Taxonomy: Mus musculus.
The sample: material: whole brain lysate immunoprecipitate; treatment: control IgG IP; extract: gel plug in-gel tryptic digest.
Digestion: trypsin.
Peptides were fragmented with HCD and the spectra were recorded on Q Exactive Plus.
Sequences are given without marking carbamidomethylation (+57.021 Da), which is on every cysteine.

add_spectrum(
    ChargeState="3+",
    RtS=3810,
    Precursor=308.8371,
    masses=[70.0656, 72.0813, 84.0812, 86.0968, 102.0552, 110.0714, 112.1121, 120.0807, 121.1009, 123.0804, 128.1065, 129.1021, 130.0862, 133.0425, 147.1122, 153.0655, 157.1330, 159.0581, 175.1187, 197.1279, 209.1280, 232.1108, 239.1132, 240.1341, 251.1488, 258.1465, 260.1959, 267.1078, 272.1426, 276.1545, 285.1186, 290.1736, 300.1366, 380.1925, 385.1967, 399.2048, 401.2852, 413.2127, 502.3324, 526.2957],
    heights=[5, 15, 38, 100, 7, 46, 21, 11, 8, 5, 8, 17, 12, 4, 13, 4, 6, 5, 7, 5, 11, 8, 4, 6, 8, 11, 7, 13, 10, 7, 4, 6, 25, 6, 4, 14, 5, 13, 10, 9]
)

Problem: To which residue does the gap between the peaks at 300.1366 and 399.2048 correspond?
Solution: They sit 99.0682 apart, and that matches valine (V) (residue mass 99.0684).

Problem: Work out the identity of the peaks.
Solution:
y1: 147.1122
y2: 276.1545
y3: 413.2127
y4: 526.2957
y5+++: 209.1280
b2: 300.1366
b3: 399.2048
y1-H2O: 129.1021
y1-NH3: 130.0862
y2-H2O: 258.1465
a1: 112.1121
a2: 272.1426
int HE-CO: 239.1132
int LH: 251.1488
int HE: 267.1078
int LHE: 380.1925
imm(V): 72.0813
imm(K-NH3): 84.0812
imm(L/I): 86.0968
imm(E): 102.0552
imm(H): 110.0714
imm(C(cam)): 133.0425

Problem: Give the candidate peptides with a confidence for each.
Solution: (+26)-LCVLHEK, 0.90